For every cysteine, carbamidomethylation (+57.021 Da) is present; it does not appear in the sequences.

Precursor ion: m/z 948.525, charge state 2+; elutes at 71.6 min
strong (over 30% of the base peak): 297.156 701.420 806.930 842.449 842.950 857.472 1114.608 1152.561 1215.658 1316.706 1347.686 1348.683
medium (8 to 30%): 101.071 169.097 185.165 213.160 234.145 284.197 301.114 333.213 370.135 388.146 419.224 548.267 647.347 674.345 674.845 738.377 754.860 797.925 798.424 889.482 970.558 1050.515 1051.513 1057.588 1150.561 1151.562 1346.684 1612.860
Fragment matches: 419.224 (y4); 548.267 (y5 +E); 857.472 (y8 +PIV); 970.558 (y9 +I); 1057.588 (y10 +S); 1114.608 (y11 +G); 1215.658 (y12 +T); 1316.706 (y13 +T); 1612.860 (y16 +PAQ); 806.930 (y16 2+); 842.449 (y17 2+ +A); 213.160 (b2 +IV); 284.197 (b3 +A); 797.925 (y16-H2O 2+); 798.424 (y16-NH3 2+); 185.165 (a2); 169.097 (AP internal); 297.156 (PAQ internal); 101.071 (immonium Q); 842.950 (y17 2+ M+1)
Rank 1: IVAPAQTTGSIPIVESANK (99%)
Chemical formula: C83H142N22O28
Intensity explained: 53%
Cleavages seen: 10 of 18
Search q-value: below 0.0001
Protein: Spermidine/putrescine import ATP-binding protein PotA (potA, A0A4Q5HDB6)
Location: 457-475
Residues the ladder does not order: I1-V2, P4-Q6, P12-V14, S16-K19
Apparently also in the isolation window: DGQSCPVTCGMPSALVSK (2+), giving 234.145 (y2); 301.114 (b3); 333.213 (y3); 388.146 (b4); 701.420 (y7); 889.482 (y9); 1150.561 (y11); 1346.684 (y13)

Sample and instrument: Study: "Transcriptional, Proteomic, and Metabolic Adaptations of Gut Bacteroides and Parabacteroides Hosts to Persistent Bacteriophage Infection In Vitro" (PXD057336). The study asks how gut Bacteroides and Parabacteroides hosts adapt to persistent phage infection (crAss-like and other phages), allowing phage and host to coexist. Four phage-host pairs were serially co-cultured with phage, or without phage as controls, for 5 days in FAB medium, with 4 biological replicates each. Cell pellets and culture supernatants were collected at mid-log phase on day 5 for proteomics. For digestion, trypsin was used. Acquisition details: instrument Orbitrap Exploris 480, fragmentation HCD.